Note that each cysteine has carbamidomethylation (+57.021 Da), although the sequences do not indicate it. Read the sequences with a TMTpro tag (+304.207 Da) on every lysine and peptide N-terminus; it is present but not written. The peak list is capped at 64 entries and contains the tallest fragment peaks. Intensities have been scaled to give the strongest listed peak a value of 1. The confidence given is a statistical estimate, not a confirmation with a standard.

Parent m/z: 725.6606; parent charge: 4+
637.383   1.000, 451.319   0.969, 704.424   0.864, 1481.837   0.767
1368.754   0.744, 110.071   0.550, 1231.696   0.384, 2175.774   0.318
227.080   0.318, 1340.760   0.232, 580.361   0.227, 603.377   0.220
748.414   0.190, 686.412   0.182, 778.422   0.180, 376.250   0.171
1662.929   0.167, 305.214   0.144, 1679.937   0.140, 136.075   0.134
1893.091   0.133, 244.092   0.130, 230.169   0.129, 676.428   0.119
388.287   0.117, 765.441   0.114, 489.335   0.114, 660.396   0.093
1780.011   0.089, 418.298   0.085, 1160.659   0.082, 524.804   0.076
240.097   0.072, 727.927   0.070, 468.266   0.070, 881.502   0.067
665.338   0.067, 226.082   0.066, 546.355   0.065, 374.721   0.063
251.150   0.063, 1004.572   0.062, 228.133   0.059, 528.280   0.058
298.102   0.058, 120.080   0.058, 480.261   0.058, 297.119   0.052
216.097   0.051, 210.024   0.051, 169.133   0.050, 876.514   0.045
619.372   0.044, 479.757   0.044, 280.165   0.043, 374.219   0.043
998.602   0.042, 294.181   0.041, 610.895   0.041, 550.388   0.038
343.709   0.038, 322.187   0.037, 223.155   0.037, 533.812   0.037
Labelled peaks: 110.071 -> imm H | 136.075 -> imm Y | 216.097 -> int GGT | 223.155 -> int HL-CO | 226.082 -> int NE-H2O | 228.133 -> int LN | 244.092 -> int NE | 251.150 -> int HL | 294.181 -> int PPV | 305.214 -> cleaved tag | 322.187 -> int AHL | 374.219 -> y4-H2O²⁺ | 376.250 -> b1 | 451.319 -> y1 | 489.335 -> b2 | 528.280 -> int PPVYA | 546.355 -> b3 | 580.361 -> y2 | 603.377 -> b4 | 619.372 -> y3-H2O | 637.383 -> y3 | 665.338 -> int PPVYAH | 676.428 -> a5 | 686.412 -> b5-H2O | 704.424 -> b5 | 748.414 -> y4-NH3 | 765.441 -> y4 | 1160.659 -> b9 | 1231.696 -> b10 | 1340.760 -> a11 | 1368.754 -> b11 | 1481.837 -> b12 | 1679.937 -> b14
Proposed peptide: ALGGTPPVYAHLPTVLNEQGEK
Est. probability: 99%
Chemical formula: C119[13C]14H213N29[15N]4O38; Calculated monoisotopic mass: 2898.6100 Da; Error: +1.1 ppm; Cleavages seen: 14 of 21; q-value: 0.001; Measured neutral mass: 2898.613 Da

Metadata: The digestion used trypsin. Mass spectrometer used: Orbitrap Exploris 480. Fragment peaks have been charge-reduced to 1+ wherever their charge could be determined.